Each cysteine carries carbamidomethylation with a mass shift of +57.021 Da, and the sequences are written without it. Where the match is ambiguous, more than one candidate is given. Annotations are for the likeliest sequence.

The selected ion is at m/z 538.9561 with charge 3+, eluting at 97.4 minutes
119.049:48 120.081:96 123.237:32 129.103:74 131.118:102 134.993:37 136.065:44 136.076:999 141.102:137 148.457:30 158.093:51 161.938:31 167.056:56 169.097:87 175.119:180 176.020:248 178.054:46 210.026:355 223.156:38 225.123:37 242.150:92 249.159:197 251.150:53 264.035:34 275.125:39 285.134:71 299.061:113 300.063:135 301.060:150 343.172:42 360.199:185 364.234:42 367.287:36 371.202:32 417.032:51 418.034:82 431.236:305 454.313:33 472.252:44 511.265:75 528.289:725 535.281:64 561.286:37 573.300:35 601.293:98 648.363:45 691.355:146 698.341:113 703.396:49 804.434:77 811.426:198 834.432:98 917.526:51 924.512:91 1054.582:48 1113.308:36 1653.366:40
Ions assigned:
175.119  y1
360.199  y4
431.236  y5
528.289  y6
691.355  y7
804.434  y8
917.526  y9
1054.582  y10
561.286  b4
698.341  b5
811.426  b6
924.512  b7
158.093  y1-NH3
343.172  y4-NH3
511.265  y6-NH3
535.281  b8-H2O(2+)
249.159  a2
141.102  internal PA-CO
169.097  internal PA
223.156  internal HL-CO
251.150  internal HL
275.125  internal HH
285.134  internal FH
364.234  internal HLL
120.081  F immonium
136.076  Y immonium
Candidates:
1. LYFHHLLYPAGGAR 0.99
Precursor error: -0.1 ppm | Explained intensity: 64% | Bond coverage: 8 of 13 | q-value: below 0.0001 | Protein match: Uncharacterized protein (LtaPh_3510900, A0A640KU04) | Taxon: Leishmania tarentolae | Precursor neutral mass: 1613.846 Da | Residues the ladder does not order: L1-H4, G11-A13

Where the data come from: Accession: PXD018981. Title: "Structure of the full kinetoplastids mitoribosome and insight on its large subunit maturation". The study covers Leishmania tarentolae and Trypanosoma cruzi cruzi. Proteins were subjected to digestion with trypsin. Acquisition: HCD on Q Exactive.